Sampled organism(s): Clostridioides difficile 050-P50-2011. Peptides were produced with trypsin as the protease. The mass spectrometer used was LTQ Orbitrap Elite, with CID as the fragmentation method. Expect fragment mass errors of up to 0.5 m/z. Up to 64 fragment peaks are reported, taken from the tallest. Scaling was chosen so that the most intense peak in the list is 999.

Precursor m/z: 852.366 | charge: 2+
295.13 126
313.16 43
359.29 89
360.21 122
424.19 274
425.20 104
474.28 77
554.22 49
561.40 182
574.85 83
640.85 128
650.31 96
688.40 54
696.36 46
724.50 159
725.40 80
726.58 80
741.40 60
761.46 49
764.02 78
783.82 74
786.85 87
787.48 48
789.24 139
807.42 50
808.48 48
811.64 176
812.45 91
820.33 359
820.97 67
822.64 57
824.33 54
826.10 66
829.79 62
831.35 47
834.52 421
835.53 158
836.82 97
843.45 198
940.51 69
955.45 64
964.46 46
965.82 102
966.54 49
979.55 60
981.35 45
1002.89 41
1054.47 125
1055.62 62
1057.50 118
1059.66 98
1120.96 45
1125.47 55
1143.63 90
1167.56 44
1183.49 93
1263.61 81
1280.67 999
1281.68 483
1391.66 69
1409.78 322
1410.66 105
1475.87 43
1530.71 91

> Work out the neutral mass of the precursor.
1702.717 Da, the result of (m/z minus 1.00728) times 2.

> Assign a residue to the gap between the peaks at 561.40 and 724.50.
Here the gap is 163.10, a match for tyrosine (Y) with its residue mass of 163.06.

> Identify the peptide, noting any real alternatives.
- FM[Oxidation]EPENSEYSDALR 0.99

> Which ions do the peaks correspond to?
295.13 = b2, 359.29 = y3, 424.19 = b3, 425.20 = b3 M+1, 474.28 = y4, 561.40 = y5, 640.85 = y11++, 650.31 = b5, 696.36 = y12-H2O++, 724.50 = y6, 725.40 = y6 M+1, 843.45 = prec-H2O++, 940.51 = y8, 1054.47 = y9, 1055.62 = y9 M+1, 1125.47 = b9-H2O, 1143.63 = b9, 1183.49 = y10, 1263.61 = y11-NH3, 1280.67 = y11, 1281.68 = y11 M+1, 1391.66 = y12-H2O, 1409.78 = y12, 1410.66 = y12 M+1